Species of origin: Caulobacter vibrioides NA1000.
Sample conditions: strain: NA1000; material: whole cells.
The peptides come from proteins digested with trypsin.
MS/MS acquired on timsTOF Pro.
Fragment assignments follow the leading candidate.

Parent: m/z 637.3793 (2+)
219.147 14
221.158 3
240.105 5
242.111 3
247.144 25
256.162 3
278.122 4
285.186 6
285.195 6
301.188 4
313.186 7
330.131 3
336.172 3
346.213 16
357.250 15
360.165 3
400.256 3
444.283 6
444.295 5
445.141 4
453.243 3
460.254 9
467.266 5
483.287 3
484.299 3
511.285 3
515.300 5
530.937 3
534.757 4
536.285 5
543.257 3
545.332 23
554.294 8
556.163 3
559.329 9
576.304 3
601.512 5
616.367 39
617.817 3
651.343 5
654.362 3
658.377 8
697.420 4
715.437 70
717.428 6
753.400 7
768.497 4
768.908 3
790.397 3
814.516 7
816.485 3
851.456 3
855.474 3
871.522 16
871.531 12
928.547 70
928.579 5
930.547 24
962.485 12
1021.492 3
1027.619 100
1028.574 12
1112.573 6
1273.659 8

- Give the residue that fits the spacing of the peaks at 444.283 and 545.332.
  The spacing of 101.049 matches threonine (T), whose residue mass is 101.048.

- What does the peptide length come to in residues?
  It contains 13 residues.

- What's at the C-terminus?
  Residue: lysine (K).

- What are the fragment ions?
  1027.619 -> y11 | 928.547 -> y10 | 715.437 -> y7 | 616.367 -> y6 | 247.144 -> b2 | 545.332 -> y5 | 346.213 -> b3 | 871.522 -> y9 | 357.250 -> y3 | 219.147 -> a2 | 460.254 -> b5 | 559.329 -> b6 | 814.516 -> y8 | 313.186 -> internal-VVGG | 444.283 -> y4 | 697.420 -> y7-H2O

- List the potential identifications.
  FVVGGVVATSPIK - 99%

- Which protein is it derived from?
  4-deoxy-L-threo-5-hexosulose-uronate ketol-isomerase (kduI, B8H5V5), residues 47 to 59.

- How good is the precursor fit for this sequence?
  The calculated value is m/z 637.3794, and the resulting error is -0.1 ppm.